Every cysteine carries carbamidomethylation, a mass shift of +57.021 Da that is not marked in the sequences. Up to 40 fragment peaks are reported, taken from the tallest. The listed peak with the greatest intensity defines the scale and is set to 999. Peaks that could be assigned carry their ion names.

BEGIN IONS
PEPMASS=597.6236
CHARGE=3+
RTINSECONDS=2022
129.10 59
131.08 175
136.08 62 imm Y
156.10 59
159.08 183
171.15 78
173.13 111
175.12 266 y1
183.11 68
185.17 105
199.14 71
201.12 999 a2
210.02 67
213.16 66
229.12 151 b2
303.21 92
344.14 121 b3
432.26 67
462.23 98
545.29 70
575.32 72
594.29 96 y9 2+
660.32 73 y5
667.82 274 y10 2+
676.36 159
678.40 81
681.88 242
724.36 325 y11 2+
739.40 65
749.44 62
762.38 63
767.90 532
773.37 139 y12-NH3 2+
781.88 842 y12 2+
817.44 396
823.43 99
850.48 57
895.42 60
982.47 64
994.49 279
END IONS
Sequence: DIDLFNRQEGQHYR (very likely, 90%)
Theoretical neutral mass: 1789.8496 Da; Precursor error: -0.3 ppm; Bond coverage: 6 of 13; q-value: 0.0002; Protein: Metal-dependent hydrolase (FRAAL5475, Q0REK0); Residues: 63-76; Species: Frankia alni; Observed mass: 1789.849 Da

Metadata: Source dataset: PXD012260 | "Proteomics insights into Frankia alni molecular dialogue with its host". The sample derives from Frankia alni ACN14a. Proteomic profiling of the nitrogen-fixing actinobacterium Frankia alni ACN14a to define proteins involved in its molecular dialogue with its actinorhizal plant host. Experimental condition: strain: ACN14a. The proteins underwent trypsin digestion. Tandem mass spectra were obtained on Q Exactive.